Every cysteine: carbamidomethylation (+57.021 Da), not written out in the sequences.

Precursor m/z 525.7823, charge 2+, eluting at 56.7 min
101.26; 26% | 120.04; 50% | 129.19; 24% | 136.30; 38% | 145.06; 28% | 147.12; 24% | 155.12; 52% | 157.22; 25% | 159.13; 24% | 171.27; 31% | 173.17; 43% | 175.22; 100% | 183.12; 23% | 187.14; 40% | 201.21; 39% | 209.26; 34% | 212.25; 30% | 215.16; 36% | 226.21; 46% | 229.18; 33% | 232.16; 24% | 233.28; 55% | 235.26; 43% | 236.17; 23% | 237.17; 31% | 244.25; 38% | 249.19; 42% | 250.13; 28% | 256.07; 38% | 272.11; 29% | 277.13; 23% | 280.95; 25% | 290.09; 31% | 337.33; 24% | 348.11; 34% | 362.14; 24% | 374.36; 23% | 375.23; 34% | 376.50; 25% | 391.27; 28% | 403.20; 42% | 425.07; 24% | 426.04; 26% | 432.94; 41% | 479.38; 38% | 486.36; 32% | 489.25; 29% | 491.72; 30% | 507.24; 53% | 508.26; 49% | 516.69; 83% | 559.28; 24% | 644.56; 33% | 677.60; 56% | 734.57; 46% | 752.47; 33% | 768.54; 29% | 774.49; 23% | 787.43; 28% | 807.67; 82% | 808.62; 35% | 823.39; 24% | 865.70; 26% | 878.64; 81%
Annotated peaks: 175.22 -> y1; 290.09 -> y2; 403.20 -> y3; 644.56 -> y5; 807.67 -> y6; 878.64 -> y7; 173.17 -> b2; 244.25 -> b3; 157.22 -> y1-H2O; 155.12 -> b2-H2O; 226.21 -> b3-H2O; 145.06 -> a2; 136.30 -> Imm-Y; 808.62 -> y6 iso1
Best hit: ATAYQLLDR (prob. 99%)
Formula: C46H75N13O15
Calculated mass: 1049.5506 Da
Error: -0.5 ppm
Share of listed intensity explained: 29%
Source protein: Transcription regulator PadR N-terminal domain-containing protein (DR_A0059, Q9RZ95)
Location: 51-59
Taxon: Deinococcus radiodurans

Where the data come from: Proteolysis: trypsin. Fragmentation mode: HCD. Fragment m/z values are accurate only to about 0.5.